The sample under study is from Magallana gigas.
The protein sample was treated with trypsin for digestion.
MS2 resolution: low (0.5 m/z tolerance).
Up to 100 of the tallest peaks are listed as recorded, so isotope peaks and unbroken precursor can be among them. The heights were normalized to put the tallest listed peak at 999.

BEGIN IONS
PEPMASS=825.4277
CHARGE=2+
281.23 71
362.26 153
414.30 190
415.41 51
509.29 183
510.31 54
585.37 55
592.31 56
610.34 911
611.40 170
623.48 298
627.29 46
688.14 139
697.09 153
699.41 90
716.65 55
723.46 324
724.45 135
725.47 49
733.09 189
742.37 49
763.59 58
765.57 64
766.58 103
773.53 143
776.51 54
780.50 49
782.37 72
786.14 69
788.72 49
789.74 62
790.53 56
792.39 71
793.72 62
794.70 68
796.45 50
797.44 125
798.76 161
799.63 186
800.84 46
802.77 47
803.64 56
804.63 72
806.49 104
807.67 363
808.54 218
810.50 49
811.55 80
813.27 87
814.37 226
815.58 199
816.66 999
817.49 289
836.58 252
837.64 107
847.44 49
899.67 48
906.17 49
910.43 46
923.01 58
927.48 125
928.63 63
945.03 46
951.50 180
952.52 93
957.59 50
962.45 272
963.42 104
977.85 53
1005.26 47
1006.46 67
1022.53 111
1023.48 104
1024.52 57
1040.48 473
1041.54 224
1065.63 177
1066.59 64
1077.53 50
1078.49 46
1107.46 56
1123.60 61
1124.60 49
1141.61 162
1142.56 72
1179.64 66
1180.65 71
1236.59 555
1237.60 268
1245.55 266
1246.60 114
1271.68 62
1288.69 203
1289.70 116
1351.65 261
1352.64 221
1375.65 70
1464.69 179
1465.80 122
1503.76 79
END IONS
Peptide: GKLDGNNDLITFSQK, 99%
Bond coverage: 13 of 14
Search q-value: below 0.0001
Source protein: Isocitrate dehydrogenase [NADP] (Q5QGY7)
Protein positions: 385-399
Precursor neutral mass: 1648.841 Da
Order not shown by the fragments: G1-K2
Fragment assignments: b3-18 (281.23); y3 (362.26); b4 (414.30); b4 M+1 (415.41); y4 (509.29); y4 M+1 (510.31); b6 (585.37); y5-18 (592.31); y5 (610.34); y5 M+1 (611.40); b7 (699.41); y6 (723.46); y6 M+1 (724.45); y13(2+) (733.09); b8-18 (796.45); b8 (814.37); precursor-18(2+) (816.66); y7 (836.58); y7 M+1 (837.64); b9-17 (910.43); b9 (927.48); b9 M+1 (928.63); y8 (951.50); y8 M+1 (952.52); b10-18 (1022.53); b10 (1040.48); b10 M+1 (1041.54); y9 (1065.63); y9 M+1 (1066.59); b11-18 (1123.60); b11 (1141.61); b11 M+1 (1142.56); y10 (1179.64); y11 (1236.59); y11 M+1 (1237.60); b12-17 (1271.68); b12 (1288.69); b12 M+1 (1289.70); y12 (1351.65); y12 M+1 (1352.64); b13 (1375.65); y13 (1464.69); y13 M+1 (1465.80); b14 (1503.76)